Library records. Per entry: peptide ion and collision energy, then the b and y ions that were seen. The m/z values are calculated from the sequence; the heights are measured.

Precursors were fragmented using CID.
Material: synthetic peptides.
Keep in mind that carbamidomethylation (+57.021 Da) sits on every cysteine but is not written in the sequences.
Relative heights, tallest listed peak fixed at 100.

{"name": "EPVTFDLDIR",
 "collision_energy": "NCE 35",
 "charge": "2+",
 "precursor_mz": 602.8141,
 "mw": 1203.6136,
 "mass": [175.119, 288.203, 403.230, 440.232, 489.766, 516.314, 538.293, 574.287, 631.341, 778.409, 879.457, 917.425, 978.525],
 "abundance": [3, 27, 26, 6, 15, 18, 59, 4, 100, 49, 37, 11, 4],
 "assignment": ["y1", "y2", "y3", "y7^2+", "y8^2+", "y4", "y9^2+", "b5", "y5", "y6", "y7", "b8", "y8"]}

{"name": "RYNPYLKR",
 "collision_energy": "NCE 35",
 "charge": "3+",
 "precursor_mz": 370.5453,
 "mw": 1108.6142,
 "mass": [175.119, 208.653, 266.137, 290.184, 303.214, 320.172, 338.711, 347.669, 395.732, 416.298, 434.215, 477.264, 531.267, 579.361, 676.414, 694.331, 807.415],
 "abundance": [16, 3, 8, 1, 25, 5, 30, 2, 1, 100, 88, 5, 4, 10, 3, 6, 1],
 "assignment": ["y1", "y3^2+", "b4^2+", "y4^2+", "y2", "b2", "y5^2+", "b5^2+", "y6^2+", "y3", "b3", "y7^2+", "b4", "y4", "y5", "b5", "b6"]}

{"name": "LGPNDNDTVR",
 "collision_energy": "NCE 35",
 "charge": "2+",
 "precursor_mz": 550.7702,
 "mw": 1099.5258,
 "mass": [175.119, 274.187, 375.235, 465.717, 490.262, 494.228, 497.235, 604.305, 719.332, 726.305, 833.375, 930.428, 987.449],
 "abundance": [2, 1, 5, 100, 3, 27, 5, 10, 5, 2, 3, 2, 2],
 "assignment": ["y1", "y2", "y3", "y8^2+", "y4", "y9^2+", "b5", "y5", "y6", "b7", "y7", "y8", "y9"]}

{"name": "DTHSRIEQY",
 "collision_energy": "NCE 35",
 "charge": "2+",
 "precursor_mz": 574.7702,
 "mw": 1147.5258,
 "mass": [182.081, 310.140, 354.141, 420.204, 439.182, 441.173, 466.733, 484.233, 517.257, 552.266, 597.274, 708.367, 710.358, 795.400, 839.401, 932.458, 967.459],
 "abundance": [3, 10, 5, 6, 2, 3, 79, 100, 43, 10, 9, 7, 14, 28, 31, 4, 6],
 "assignment": ["y1", "y2", "b3", "b7^2+", "y3", "b4", "y7^2+", "b8^2+", "y8^2+", "y4", "b5", "y5", "b6", "y6", "b7", "y7", "b8"]}

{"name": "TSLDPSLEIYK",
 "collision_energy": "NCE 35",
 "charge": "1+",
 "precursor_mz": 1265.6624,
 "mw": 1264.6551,
 "mass": [423.260, 552.303, 665.387, 714.367, 752.419, 843.409, 849.472, 956.494, 964.499, 1077.583, 1119.557],
 "abundance": [2, 4, 3, 2, 1, 8, 100, 10, 4, 2, 6],
 "assignment": ["y3", "y4", "y5", "b7", "y6", "b8", "y7", "b9", "y8", "y9", "b10"]}

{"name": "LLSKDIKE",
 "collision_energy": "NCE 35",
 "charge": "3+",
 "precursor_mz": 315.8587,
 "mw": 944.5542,
 "mass": [148.060, 227.175, 276.155, 279.168, 360.200, 389.239, 416.742, 504.266],
 "abundance": [3, 10, 1, 2, 100, 5, 72, 3],
 "assignment": ["y1", "b2", "y2", "b5^2+", "y6^2+", "y3", "y7^2+", "y4"]}

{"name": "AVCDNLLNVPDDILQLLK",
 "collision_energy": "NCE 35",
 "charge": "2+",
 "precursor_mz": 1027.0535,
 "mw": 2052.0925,
 "mass": [373.281, 501.340, 614.424, 673.297, 727.508, 786.381, 842.535, 900.424, 942.001, 991.535, 999.493, 1054.614, 1153.683, 1267.726, 1380.810, 1439.683, 1493.894, 1552.768, 1680.826, 1793.910],
 "abundance": [2, 2, 4, 4, 2, 4, 2, 6, 8, 2, 49, 100, 19, 26, 13, 2, 2, 1, 2, 1],
 "assignment": ["y3", "y4", "y5", "b6", "y6", "b7", "y7", "b8", "y16^2+", "y17^2+", "b9", "y9", "y10", "y11", "y12", "b13", "y13", "b14", "b15", "b16"]}

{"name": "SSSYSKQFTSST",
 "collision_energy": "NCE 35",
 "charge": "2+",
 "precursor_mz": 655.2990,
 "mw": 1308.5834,
 "mass": [207.098, 262.103, 294.130, 320.650, 395.177, 425.167, 458.214, 508.738, 512.199, 524.751, 542.246, 552.254, 568.267, 595.770, 611.783, 640.294, 670.304, 768.352, 798.399, 885.431, 915.421, 1016.468, 1048.495, 1103.500, 1135.527, 1190.532],
 "abundance": [14, 5, 15, 3, 22, 13, 5, 16, 18, 22, 23, 19, 37, 47, 6, 20, 10, 33, 30, 65, 77, 100, 30, 75, 6, 5],
 "assignment": ["y2", "b3", "y3", "b6^2+", "y4", "b4", "b8^2+", "b9^2+", "b5", "y9^2+", "y5", "b10^2+", "y10^2+", "b11^2+", "y11^2+", "b6", "y6", "b7", "y7", "y8", "b8", "b9", "y9", "b10", "y10", "b11"]}

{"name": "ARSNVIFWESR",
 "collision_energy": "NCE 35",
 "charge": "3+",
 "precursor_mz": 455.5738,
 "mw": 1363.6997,
 "mass": [262.151, 264.648, 289.140, 315.178, 321.190, 362.674, 391.194, 394.724, 419.216, 429.220, 487.764, 528.289, 552.285, 577.273, 595.801, 641.373, 724.341, 788.441, 837.425],
 "abundance": [6, 4, 13, 2, 81, 56, 18, 48, 9, 2, 13, 66, 11, 41, 4, 40, 100, 7, 2],
 "assignment": ["y2", "b5^2+", "y4^2+", "b3", "b6^2+", "y5^2+", "y3", "b7^2+", "y6^2+", "b4", "b8^2+", "b5", "b9^2+", "y4", "b10^2+", "b6", "y5", "b7", "y6"]}

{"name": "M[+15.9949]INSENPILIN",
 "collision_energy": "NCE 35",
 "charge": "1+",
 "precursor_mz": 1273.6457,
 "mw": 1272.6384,
 "mass": [569.366, 683.409, 705.287, 802.340, 899.483, 915.424, 1013.526, 1028.508, 1141.592],
 "abundance": [6, 2, 9, 2, 2, 19, 2, 38, 100],
 "assignment": ["y5", "y6", "b6", "b7", "y8", "b8", "y9", "b9", "b10"]}